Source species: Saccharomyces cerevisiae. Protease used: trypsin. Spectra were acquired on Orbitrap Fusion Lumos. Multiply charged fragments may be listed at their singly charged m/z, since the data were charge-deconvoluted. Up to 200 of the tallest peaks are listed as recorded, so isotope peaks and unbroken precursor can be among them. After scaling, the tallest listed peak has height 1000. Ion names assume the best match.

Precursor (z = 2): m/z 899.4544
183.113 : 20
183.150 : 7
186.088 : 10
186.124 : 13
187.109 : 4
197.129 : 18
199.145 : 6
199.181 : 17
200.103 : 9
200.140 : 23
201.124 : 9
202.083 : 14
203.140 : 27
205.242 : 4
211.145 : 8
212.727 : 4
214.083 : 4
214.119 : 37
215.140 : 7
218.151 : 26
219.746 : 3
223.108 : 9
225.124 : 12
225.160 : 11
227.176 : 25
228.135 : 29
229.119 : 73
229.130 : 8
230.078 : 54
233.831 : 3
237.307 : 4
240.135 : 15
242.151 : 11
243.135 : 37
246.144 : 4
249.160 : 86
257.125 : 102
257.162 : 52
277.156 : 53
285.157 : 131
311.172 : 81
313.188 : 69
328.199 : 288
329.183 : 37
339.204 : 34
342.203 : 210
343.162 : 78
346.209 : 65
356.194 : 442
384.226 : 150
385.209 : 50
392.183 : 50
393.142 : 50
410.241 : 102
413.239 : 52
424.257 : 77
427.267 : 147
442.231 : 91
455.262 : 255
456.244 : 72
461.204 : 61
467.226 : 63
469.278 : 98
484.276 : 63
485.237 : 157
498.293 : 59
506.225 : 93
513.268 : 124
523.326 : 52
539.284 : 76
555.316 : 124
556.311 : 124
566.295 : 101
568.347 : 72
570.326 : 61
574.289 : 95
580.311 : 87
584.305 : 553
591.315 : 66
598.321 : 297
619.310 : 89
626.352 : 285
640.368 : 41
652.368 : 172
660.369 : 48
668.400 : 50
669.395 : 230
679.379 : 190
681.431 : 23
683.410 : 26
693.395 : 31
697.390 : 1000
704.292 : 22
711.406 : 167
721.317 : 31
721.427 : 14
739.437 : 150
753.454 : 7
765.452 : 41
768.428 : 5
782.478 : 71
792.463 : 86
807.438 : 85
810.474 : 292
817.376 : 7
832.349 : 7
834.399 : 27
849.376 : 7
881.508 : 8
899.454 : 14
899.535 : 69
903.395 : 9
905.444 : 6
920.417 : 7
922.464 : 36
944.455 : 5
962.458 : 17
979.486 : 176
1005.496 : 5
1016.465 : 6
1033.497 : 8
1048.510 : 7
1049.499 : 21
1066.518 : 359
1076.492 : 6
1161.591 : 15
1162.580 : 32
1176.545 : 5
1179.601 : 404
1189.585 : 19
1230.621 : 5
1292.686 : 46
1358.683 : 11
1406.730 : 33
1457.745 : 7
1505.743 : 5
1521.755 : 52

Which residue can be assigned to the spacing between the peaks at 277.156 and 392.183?
Measured gap 115.027 versus residue mass 115.027: a match to aspartate (D).

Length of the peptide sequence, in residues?
16 residues long.

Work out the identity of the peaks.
{"218.151": "y2 +AK", "346.209": "y3 +Q", "660.369": "y6 +SNI", "807.438": "y7 +F", "922.464": "y8 +D", "979.486": "y9 +G", "1066.518": "y10 +S", "1179.601": "y11 +L", "1292.686": "y12 +I", "1406.730": "y13 +N", "1521.755": "y14 +D", "277.156": "b2 +LY", "392.183": "b3 +D", "506.225": "b4 +N", "619.310": "b5 +I", "200.140": "y2-18", "201.124": "y2-17", "328.199": "y3-18", "329.183": "y3-17", "556.311": "y5-17", "905.444": "y8-17", "962.458": "y9-17", "1048.510": "y10-18", "1049.499": "y10-17", "1161.591": "y11-18", "1162.580": "y11-17", "834.399": "y15-17^2", "249.160": "a2", "591.315": "a5", "899.454": "precursor^2"}

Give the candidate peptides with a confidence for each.
LYDNILSGDFSNIQAK (near certain, 99%)